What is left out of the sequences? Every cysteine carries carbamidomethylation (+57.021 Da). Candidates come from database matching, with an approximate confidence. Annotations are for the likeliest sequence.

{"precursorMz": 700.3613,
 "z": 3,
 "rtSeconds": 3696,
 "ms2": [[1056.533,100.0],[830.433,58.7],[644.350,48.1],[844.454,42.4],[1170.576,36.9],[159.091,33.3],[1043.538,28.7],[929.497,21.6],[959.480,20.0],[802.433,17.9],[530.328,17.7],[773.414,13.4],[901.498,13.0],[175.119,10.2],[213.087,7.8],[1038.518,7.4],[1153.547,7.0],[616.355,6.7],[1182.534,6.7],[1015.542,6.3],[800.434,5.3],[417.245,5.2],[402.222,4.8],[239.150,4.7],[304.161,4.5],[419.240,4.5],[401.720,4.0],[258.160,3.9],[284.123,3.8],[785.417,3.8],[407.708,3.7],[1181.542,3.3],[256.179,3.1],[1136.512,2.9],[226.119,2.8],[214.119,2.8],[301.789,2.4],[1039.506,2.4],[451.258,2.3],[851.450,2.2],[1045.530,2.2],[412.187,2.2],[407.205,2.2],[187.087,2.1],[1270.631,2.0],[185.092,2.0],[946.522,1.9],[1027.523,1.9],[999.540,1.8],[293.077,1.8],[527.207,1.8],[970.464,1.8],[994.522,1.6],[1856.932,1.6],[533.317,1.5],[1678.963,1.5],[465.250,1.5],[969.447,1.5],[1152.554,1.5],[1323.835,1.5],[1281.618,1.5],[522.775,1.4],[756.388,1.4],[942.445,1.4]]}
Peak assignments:
159.091,W immonium
175.119,y1
185.092,PD-CO internal
213.087,PD internal
214.119,VN internal
226.119,PQ internal
239.150,b2-NH3
256.179,b2
284.123,PDA internal
304.161,y2
407.205,b6-NH3^2+
417.245,y3
419.240,b3
465.250,b7^2+
527.207,PDAQD internal
530.328,y4
616.355,a5
644.350,b5
756.388,y6-NH3
773.414,y6
802.433,a6
830.433,b6
844.454,y7
901.498,a7
929.497,b7
942.445,y8-NH3
959.480,y8
1015.542,a8
1038.518,y9-H2O
1039.506,y9-NH3
1043.538,b8
1056.533,y9
1152.554,y10-H2O
1153.547,y10-NH3
1170.576,y10
Rank 1: VRYPQWVNPDAQDLLER
P(correct): 99%
Mods: none; Chemical formula: C94H143N27O28; Backbone bonds with an ion: 13 of 16; Species: Sordaria macrospora; Observed mass: 2098.062 Da; Residues the ladder does not order: V1-R2, P4-Q5, Q12-D13

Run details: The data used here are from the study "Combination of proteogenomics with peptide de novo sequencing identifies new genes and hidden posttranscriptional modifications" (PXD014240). The analysed material came from Sordaria macrospora. Experimental condition: strain: R19027 (wild type); genotype: wild type; genome: PRJNA391581; material: mycelium; time: 7 days; medium: BMM liquid medium; method: trypsin digestion, pH 8. Proteins were subjected to digestion with trypsin.